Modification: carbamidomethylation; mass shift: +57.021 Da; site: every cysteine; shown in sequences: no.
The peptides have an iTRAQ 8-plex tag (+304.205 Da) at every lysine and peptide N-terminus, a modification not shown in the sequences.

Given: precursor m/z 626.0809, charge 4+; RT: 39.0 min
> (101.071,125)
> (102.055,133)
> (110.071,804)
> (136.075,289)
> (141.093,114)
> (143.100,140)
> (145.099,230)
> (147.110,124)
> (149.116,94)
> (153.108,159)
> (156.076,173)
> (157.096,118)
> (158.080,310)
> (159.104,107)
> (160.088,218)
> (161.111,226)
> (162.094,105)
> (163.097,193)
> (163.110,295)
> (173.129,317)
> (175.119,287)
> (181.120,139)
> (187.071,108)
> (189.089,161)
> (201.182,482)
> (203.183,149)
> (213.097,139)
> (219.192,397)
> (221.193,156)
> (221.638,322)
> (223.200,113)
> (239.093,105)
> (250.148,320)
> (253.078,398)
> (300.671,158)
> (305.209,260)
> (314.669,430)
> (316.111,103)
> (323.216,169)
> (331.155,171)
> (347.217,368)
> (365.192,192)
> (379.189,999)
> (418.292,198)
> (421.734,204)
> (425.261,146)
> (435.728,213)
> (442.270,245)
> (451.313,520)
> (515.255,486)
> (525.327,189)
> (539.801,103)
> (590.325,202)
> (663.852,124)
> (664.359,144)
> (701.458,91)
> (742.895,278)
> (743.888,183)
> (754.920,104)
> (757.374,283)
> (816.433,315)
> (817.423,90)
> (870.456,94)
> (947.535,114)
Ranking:
1. HGEEIFGTFTMKPNER, high
PTMs: only the fixed ones | Elemental formula: C97[13C]14H173N29[15N]2O32S | Mass error: -2.0 ppm | Intensity explained: 42% | Protein: type I protein arginine methyltransferase (C7M84_000925, A0A423TV72) | Species: Penaeus vannamei | Residues the ladder does not order: G7-T8, M11-K12, P13-E15
Peak annotations: 379.189 b4(2+); 110.071 imm(H); 515.255 y4; 314.669 b3(2+); 221.638 b1(2+); 250.148 b2(2+); 816.433 y11(2+); 175.119 y1; 757.374 b4; 742.895 y10(2+); 305.209 cleaved tag; 442.270 b1; 435.728 b5(2+); 590.325 y7(2+); 664.359 y8(2+) 13C; 102.055 imm(E); 663.852 y8(2+); 539.801 y6(2+); 316.111 internal GEE; 870.456 b5

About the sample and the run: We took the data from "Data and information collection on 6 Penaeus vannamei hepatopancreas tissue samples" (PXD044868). The sample material stems from Penaeus vannamei. The sample: material: hepatopancreas; treatment: white spot syndrome virus infection; time: 12 h post infection. The protease used was trypsin. Acquisition instrument: Q Exactive HF.